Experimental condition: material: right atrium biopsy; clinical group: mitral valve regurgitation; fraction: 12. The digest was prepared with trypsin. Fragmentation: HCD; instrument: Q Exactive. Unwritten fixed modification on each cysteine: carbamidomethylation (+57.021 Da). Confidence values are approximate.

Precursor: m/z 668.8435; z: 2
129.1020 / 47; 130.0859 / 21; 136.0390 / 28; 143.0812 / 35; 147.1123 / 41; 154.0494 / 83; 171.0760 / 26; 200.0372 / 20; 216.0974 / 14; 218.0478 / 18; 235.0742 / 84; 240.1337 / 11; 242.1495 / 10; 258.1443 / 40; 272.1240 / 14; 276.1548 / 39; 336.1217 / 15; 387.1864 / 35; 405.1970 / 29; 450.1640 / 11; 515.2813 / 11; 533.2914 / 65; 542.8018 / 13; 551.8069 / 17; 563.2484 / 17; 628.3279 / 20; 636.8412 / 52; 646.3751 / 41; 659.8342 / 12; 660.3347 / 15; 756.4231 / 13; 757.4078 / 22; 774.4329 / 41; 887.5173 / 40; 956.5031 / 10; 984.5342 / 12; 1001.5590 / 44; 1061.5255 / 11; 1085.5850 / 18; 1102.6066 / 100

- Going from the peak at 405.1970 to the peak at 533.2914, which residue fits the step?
  Here the gap is 128.0944, a match for lysine (K) with its residue mass of 128.0950.

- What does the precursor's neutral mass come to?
  That works out to 1335.672 Da: (m/z − 1.00728) × 2.

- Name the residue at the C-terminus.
  K, that is, lysine.

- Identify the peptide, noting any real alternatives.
  SM[+15.9949]TNLQIKEEK
Assignment confidence: 99%
Alternatives: none in contention

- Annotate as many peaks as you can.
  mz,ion
147.1123,y1
276.1548,y2
405.1970,y3
533.2914,y4
646.3751,y5
774.4329,y6
887.5173,y7
1001.5590,y8
1102.6066,y9
551.8069,y9++
235.0742,b2
336.1217,b3
450.1640,b4
563.2484,b5
1061.5255,b9
129.1020,y1-H2O
130.0859,y1-NH3
258.1443,y2-H2O
387.1864,y3-H2O
515.2813,y4-H2O
756.4231,y6-H2O
757.4078,y6-NH3
984.5342,y8-NH3
1085.5850,y9-NH3
542.8018,y9-H2O++
171.0760,b2-CH4SO
272.1240,b3-CH4SO
636.8412,prec-CH4SO++
659.8342,prec-H2O++
216.0974,internal TN
242.1495,internal LQ
660.3347,prec-H2O++ iso1

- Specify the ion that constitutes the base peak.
  You are looking at y9 at m/z 1102.6066, which corresponds to the last 9 residues (TNLQIKEEK), charge 1+.

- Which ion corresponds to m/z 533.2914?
  The m/z 533.2914 peak is y4, meaning the last 4 residues (KEEK), charge 1+.

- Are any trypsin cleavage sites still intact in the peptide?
  1 (after K8).

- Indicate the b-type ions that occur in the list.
  b2, b3, b4, b5 and b9.